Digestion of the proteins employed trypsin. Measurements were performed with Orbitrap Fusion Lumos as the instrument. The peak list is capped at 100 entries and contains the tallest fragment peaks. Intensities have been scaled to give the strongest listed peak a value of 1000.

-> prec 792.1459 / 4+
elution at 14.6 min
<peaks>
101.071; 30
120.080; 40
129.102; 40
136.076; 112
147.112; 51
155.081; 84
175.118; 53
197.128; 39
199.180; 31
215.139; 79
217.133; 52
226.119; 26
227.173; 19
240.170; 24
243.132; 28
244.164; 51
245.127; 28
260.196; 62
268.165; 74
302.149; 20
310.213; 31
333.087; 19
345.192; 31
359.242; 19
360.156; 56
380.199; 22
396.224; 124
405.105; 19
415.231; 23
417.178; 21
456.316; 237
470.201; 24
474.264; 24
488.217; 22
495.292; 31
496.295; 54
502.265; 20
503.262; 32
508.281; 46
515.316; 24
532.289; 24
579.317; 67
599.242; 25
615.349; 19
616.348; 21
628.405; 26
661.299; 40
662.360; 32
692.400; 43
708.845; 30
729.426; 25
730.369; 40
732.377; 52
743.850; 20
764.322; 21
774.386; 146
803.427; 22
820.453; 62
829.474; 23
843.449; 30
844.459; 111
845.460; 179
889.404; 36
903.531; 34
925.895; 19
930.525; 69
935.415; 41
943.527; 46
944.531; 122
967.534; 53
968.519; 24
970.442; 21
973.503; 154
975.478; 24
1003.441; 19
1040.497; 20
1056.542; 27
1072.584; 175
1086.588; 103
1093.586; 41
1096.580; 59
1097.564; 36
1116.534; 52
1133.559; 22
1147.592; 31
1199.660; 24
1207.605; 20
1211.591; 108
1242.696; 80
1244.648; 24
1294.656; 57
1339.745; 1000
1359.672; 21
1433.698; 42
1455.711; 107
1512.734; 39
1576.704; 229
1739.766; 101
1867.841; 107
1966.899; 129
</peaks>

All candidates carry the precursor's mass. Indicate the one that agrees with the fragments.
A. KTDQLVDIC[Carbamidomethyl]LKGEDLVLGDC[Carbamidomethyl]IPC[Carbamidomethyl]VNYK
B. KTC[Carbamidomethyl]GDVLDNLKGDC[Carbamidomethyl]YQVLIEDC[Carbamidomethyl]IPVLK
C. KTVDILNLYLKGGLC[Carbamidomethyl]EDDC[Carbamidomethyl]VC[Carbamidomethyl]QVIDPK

KTC[Carbamidomethyl]GDVLDNLKGDC[Carbamidomethyl]YQVLIEDC[Carbamidomethyl]IPVLK, labeled B. Matching the b and y ions to the spectrum gives 1 for A, 20 for B and 2 for C.

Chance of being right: 0.99
Explained peaks:
y4 456.316
b14 1576.704
y8 973.503
b7 774.386
b17 1966.899
immonium Y 136.076
y7 844.459
b16 1867.841
y9 1086.588
b15 1739.766
y2 260.196
b10 1116.534
y1 147.112
y1-H2O 129.102
b6 661.299
b8 889.404
int IPV 310.213
immonium Q 101.071
b13^2 708.845
y6 729.426
y10 1199.660
b11 1244.648
b18^2 1040.497
b16-NH3^2 925.895
int EDC[Carbamidomethyl] 405.105
int C[Carbamidomethyl]GD 333.087
b9 1003.441